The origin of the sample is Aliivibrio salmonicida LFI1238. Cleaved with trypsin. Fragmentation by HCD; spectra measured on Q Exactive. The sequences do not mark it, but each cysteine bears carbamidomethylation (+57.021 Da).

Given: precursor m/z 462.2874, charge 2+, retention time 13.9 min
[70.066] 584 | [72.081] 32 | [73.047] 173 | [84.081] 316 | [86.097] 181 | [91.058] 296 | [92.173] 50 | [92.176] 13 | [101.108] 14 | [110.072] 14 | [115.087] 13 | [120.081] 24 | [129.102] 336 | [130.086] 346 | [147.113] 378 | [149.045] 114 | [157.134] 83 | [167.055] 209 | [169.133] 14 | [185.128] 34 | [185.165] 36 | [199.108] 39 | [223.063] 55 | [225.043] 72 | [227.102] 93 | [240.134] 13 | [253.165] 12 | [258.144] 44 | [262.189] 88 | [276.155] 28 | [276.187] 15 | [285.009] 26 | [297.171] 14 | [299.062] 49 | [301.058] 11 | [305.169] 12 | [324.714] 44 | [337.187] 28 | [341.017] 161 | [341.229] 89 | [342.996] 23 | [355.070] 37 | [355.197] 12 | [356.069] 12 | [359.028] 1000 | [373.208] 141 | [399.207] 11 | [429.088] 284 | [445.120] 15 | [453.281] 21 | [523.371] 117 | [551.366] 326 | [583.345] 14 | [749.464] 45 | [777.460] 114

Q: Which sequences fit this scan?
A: ALRPLPEK
Confidence: firm, 99%

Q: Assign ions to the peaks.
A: Imm-P (70.066), y1 (147.113), y1-17 (130.086), y1-18 (129.102), b5 (551.366), Imm-K-17 (84.081), Imm-L/I (86.097), y3 (373.208), a5 (523.371), b7 (777.460), b3 (341.229), a2 (157.134), a7 (749.464), y2-18 (258.144), b6^2 (324.714), b2 (185.128), y2 (276.155), parent-18^2 (453.281), b5^2 (276.187), y5 (583.345), Imm-K (101.108), y3-18 (355.197)

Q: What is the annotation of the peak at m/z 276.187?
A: The ion at m/z 276.187 is b5^2, corresponding to the first 5 residues (ALRPL), charge 2+.